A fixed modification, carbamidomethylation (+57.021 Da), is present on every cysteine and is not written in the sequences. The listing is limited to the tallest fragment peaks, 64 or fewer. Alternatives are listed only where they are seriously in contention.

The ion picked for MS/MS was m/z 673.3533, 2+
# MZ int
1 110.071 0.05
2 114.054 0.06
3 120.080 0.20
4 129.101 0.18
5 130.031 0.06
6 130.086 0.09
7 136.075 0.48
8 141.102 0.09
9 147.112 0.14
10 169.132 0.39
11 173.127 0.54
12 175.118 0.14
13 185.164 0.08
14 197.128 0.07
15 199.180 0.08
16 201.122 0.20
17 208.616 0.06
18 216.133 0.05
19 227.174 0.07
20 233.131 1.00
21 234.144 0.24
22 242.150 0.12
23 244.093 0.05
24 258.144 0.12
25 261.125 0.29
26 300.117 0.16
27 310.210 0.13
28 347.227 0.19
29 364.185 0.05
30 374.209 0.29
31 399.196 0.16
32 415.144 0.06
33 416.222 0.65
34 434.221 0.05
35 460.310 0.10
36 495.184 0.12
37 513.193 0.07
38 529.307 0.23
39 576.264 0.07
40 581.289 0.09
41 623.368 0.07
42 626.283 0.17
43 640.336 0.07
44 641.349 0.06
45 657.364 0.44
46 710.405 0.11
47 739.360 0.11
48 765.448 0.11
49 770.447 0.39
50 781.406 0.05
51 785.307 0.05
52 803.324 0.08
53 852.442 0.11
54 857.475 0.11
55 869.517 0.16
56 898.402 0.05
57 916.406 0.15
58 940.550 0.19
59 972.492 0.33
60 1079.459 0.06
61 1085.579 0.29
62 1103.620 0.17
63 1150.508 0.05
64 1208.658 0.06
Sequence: M(ox)LIDFSYLLSK
Chance of being right: 0.99
Modified residues: oxidation on M1; Molecular formula: C63H100N12O18S; Calculated mass: 1344.6999 Da; Error: -5.9 ppm; Bond coverage: 9 of 10; Protein match: Histone acetyltransferase KAT7 (KAT7, O95251); Protein positions: 489-499; Neutral mass: 1344.692 Da
Marked peaks:
y1+	147.112
y2+	234.144
y3+	347.227
y4+	460.310
y5+	623.368
y6+	710.405
y7+	857.475
y8+	972.492
y9+	1085.579
b2+	261.125
b3+	374.209
y1-H2O+	129.101
y1-NH3+	130.086
y2-H2O+	216.133
b2-CH4SO+	197.128
b3-CH4SO+	310.210
a2+	233.131
int SYL	364.185
int DFSY	513.193
imm(F)	120.080
imm(Y)	136.075

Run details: Source organism: Homo sapiens. Recorded for this sample: strain: A549; material: cell lysate immunoprecipitate; extract: anti-FLAG immunoprecipitation. Digestion of the proteins employed trypsin. Spectra from Orbitrap Exploris 480, fragmentation method HCD.